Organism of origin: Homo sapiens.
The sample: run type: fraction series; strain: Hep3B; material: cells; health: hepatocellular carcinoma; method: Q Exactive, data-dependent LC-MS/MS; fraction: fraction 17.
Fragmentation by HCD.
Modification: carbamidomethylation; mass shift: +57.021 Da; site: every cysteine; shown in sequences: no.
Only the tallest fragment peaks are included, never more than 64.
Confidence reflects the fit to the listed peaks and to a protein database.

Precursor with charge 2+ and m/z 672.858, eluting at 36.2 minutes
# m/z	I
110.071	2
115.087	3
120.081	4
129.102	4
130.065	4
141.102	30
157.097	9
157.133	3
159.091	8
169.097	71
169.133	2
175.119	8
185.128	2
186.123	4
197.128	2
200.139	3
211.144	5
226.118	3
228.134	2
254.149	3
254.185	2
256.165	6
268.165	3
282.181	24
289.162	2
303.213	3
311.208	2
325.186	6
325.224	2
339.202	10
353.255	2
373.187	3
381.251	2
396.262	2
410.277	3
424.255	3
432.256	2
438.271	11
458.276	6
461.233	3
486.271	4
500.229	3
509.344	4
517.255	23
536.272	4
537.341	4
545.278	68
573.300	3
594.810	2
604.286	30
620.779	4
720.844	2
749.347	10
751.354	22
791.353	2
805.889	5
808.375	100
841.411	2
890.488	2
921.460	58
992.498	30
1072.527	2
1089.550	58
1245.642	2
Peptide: VGVPALGFSPMNR 99%
Modifications: none
Elemental formula: C60H97N17O16S
Monoisotopic mass: 1343.7020 Da
Protein match: Aminoacylase-1 (ACY1, Q03154)
Fragment ions:
y7: 808.375
internal PA: 169.097
y10(2+): 545.278
y8: 921.460
y10: 1089.550
y9: 992.498
internal PA-CO: 141.102
y5: 604.286
internal PAL: 282.181
y4: 517.255
y6: 751.354
internal PALG: 339.202
b2: 157.097
y1: 175.119
b3: 256.165
internal GVPA: 325.186
internal PALGF: 486.271
a2: 129.102
imm. F: 120.081
a6: 509.344
b6: 537.341
y10-H2O(2+): 536.272
y4-NH3: 500.229
b5: 424.255
internal VPA: 268.165
internal GVP: 254.149
internal AL-CO: 157.133
internal PALGFS: 573.300
y8(2+): 461.233
y11(2+): 594.810
a5: 396.262
internal VP: 197.128
internal AL: 185.128
internal VPAL: 381.251
y10-NH3: 1072.527
y12: 1245.642
y7-NH3: 791.353
y2: 289.162
internal VP-CO: 169.133